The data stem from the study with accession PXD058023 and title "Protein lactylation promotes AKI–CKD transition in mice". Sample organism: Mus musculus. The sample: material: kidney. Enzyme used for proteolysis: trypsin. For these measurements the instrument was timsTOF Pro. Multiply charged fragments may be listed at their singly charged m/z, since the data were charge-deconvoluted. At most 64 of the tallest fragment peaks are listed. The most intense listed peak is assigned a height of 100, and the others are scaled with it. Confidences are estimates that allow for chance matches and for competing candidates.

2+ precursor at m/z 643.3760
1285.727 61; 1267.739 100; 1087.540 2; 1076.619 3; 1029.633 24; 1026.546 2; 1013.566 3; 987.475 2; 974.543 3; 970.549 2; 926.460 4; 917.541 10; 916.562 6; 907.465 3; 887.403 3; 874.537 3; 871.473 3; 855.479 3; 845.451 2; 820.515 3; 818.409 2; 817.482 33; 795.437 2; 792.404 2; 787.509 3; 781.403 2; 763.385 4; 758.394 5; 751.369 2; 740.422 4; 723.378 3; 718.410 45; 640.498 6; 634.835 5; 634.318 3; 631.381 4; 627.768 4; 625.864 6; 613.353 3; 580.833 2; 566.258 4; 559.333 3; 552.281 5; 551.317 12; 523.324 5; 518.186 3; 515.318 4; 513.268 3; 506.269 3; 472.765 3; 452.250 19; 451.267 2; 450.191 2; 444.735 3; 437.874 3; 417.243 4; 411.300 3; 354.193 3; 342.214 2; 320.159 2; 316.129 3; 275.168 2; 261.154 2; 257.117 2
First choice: QQLVVSK[hydroxyisobutyryl]ELR
Match confidence: 0.90
Molecular formula: C56H100N16O18; Calculated mass: 1284.7402 Da; Cleavages seen: 6 of 9; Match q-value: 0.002; Measured neutral mass: 1284.737 Da; Residues whose order the peaks leave open: E8-R10
Interpreted peaks: y3 +ELR 417.243, y4 +K[hydroxyisobutyryl] 631.381, y5 +S 718.410, y6 +V 817.482, y7 +V 916.562, y8 +L 1029.633, y8(2+) 515.318, b4-H2O 451.267, b4-NH3 452.250, b5-NH3 551.317, a3 342.214